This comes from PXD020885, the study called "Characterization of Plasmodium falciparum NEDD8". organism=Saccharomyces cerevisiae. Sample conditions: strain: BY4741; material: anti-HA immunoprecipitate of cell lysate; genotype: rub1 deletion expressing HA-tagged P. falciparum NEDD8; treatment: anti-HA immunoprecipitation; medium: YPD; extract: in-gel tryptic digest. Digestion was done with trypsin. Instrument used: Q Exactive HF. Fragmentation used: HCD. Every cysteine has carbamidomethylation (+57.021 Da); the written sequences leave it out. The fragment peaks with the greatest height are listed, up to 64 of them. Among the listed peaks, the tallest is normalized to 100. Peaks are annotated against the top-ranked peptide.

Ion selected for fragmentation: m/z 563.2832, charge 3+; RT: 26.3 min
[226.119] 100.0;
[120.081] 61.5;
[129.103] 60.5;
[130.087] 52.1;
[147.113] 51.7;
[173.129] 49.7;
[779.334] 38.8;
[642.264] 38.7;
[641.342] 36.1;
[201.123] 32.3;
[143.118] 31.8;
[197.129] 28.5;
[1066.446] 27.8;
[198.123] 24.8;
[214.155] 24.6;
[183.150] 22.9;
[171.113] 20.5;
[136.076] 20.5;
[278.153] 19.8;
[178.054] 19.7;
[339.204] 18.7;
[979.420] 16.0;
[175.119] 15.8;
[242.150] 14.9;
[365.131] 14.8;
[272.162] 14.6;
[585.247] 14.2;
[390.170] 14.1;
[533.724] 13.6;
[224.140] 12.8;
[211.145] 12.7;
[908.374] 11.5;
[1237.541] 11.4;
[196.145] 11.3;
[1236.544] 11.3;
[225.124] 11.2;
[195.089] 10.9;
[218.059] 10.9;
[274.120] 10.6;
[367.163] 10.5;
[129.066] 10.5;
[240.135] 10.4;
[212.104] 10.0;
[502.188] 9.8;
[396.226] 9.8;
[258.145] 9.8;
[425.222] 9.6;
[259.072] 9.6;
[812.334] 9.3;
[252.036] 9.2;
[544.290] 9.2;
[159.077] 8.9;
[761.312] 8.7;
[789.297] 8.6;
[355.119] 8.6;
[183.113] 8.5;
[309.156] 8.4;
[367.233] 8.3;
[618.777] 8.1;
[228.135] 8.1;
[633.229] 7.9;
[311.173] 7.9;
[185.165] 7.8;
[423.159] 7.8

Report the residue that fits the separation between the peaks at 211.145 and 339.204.
Subtraction gives 128.059, which matches the residue mass of glutamine (Q) (128.059).

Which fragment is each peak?
147.113 [y1], 278.153 [y2], 425.222 [y3], 585.247 [y4], 779.334 [y6], 390.170 [y6²⁺], 908.374 [y7], 979.420 [y8], 1066.446 [y9], 533.724 [y9²⁺], 1236.544 [y11], 618.777 [y11²⁺], 211.145 [b2], 339.204 [b3], 129.103 [y1-H2O], 130.087 [y1-NH3], 183.150 [a2], 240.135 [int. GLS-H2O], 258.145 [int. GLS], 272.162 [int. LSA], 355.119 [int. HGC], 365.131 [int. GCF], 396.226 [int. PQLG], 502.188 [int. HGCF], 120.081 [immonium F], 1237.541 [y11 iso1]

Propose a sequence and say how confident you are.
#1 LPQLGLSAEHGCFMK (prob. 99%)

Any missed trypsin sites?
None.

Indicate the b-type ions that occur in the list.
b2 and b3.

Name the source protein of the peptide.
Trehalose-phosphatase (TPS2, P31688), residues 632 to 646.

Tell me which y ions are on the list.
y1, y2, y3, y4, y6, y7, y8, y9 and y11.